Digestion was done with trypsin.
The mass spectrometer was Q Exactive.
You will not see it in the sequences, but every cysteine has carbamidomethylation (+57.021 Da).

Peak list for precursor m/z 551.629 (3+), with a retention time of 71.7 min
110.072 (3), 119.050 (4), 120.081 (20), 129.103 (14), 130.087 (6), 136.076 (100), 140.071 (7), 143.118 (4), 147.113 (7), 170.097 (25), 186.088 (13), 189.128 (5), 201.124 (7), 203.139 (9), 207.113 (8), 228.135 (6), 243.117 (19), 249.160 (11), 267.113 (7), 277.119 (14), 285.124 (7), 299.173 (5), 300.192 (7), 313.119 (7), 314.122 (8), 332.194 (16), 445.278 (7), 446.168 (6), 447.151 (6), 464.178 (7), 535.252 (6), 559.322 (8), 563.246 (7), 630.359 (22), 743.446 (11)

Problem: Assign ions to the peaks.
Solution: y1 +K (147.113) | y3 +GQ (332.194) | y4 +I (445.278) | y5 +N (559.322) | y6 +A (630.359) | y7 +L (743.446) | b2 +QG (186.088) | b4 +YD (464.178) | b5 +V (563.246) | y1-H2O (129.103) | y1-NH3 (130.087) | b4-H2O (446.168) | b4-NH3 (447.151) | a5 (535.252) | int NI (228.135) | int LAN (299.173) | imm. Y (136.076)

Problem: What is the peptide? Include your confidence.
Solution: QGYDVIAYLANIGQK (very high, 99%)

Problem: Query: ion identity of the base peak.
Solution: The peak at m/z 136.076 is imm. Y: the immonium ion of tyrosine.

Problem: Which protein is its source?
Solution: Argininosuccinate synthase (ASS1, A0A3Q2HRU5), residues 105 to 119.